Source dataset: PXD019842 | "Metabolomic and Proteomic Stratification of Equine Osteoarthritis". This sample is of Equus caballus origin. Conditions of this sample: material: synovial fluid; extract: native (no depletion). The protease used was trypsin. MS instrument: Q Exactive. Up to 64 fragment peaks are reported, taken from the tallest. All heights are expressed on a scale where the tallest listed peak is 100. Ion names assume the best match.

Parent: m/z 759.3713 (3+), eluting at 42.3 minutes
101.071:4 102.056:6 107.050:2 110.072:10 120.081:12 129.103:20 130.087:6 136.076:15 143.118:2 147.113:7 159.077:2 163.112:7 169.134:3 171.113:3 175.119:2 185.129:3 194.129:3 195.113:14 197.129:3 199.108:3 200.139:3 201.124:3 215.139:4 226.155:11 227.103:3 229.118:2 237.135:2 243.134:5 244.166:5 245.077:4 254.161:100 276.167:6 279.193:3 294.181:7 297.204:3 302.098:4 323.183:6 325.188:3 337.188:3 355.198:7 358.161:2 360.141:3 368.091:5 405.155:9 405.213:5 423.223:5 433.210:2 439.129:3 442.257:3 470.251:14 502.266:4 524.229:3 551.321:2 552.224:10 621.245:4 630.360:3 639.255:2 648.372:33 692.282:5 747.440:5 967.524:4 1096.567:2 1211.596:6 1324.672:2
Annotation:
* 147.113 = y1 +K
* 294.181 = y2 +F
* 423.223 = y3 +E
* 551.321 = y4 +K
* 276.167 = y4^2
* 648.372 = y5 +P
* 747.440 = y6 +V
* 967.524 = y8 +GY
* 1096.567 = y9 +E
* 1211.596 = y10 +D
* 1324.672 = y11 +L
* 254.161 = b2 +RP
* 405.155 = b3 +C[Trioxidation]
* 552.224 = b4 +F
* 639.255 = b5 +S
* 129.103 = y1-H2O
* 130.087 = y1-NH3
* 405.213 = y3-H2O
* 630.360 = y5-H2O
* 237.135 = b2-NH3
* 621.245 = b5-H2O
* 692.282 = b6-H2O
* 524.229 = a4
* 159.077 = int SA
* 169.134 = int VP-CO
* 185.129 = int AL
* 197.129 = int VP
* 201.124 = int LD-CO
* 215.139 = int LE-CO
* 226.155 = int PK
* 229.118 = int LD
* 243.134 = int LE
* 245.077 = int DE
* 302.098 = int DEG
* 337.188 = int PKE-H2O
* 355.198 = int PKE
* 358.161 = int ELD
* 502.266 = int PKEF
* 102.056 = imm. E
* 120.081 = imm. F
* 136.076 = imm. Y
Peptide matches: {"RPC[Trioxidation]FSALELDEGYVPKEFK": 0.90}
Elemental formula: C102H154N24O33S
Theoretical neutral mass: 2275.0831 Da
Explained intensity: 76%
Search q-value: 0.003
Observed mass: 2275.092 Da